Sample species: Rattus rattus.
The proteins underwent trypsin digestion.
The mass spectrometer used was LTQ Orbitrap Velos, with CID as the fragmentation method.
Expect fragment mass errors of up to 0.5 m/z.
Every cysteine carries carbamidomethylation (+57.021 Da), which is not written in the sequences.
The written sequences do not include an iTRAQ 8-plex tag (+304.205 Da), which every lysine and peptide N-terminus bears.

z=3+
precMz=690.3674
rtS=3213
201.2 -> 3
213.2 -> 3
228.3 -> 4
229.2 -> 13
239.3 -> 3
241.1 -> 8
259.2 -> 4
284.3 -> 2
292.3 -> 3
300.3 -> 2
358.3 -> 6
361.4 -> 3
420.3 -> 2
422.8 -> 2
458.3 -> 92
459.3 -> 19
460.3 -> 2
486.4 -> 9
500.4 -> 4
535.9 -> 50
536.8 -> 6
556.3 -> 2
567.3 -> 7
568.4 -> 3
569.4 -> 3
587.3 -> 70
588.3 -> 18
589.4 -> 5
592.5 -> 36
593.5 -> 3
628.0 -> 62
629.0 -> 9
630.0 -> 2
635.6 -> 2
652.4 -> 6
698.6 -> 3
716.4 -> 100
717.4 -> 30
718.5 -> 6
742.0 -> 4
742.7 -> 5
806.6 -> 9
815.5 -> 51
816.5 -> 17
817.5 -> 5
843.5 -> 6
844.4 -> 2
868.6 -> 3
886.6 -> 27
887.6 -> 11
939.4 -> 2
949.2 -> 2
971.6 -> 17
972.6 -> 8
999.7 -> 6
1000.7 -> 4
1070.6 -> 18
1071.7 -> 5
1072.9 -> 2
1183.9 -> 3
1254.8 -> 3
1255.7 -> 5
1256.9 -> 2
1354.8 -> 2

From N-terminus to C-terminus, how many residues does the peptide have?
It contains 15 residues.

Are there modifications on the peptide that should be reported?
Yes, it is modified: oxidation on M2.

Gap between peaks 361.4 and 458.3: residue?
Spacing 96.9 -> proline (P), residue mass 97.1.

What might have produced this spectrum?
DM(+15.99)LYQVLAVEEPSVR (0.99)

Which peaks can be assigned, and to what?
ion	m/z
y3	361.4
b1	420.3
y4	458.3
y4 isotope	459.3
b5 2+	486.4
y9 2+	500.4
b6 2+	535.9
b2	567.3
b2 isotope	568.4
y5-H2O	569.4
y5	587.3
y5 isotope	588.3
b7 2+	592.5
b8 2+	628.0
a3	652.4
y6	716.4
y6 isotope	717.4
b10 2+	742.0
b11 2+	806.6
y7	815.5
y7 isotope	816.5
b4	843.5
b4 isotope	844.4
y8	886.6
y8 isotope	887.6
b5	971.6
b5 isotope	972.6
y9	999.7
y9 isotope	1000.7
b6	1070.6
b6 isotope	1071.7
b8	1254.8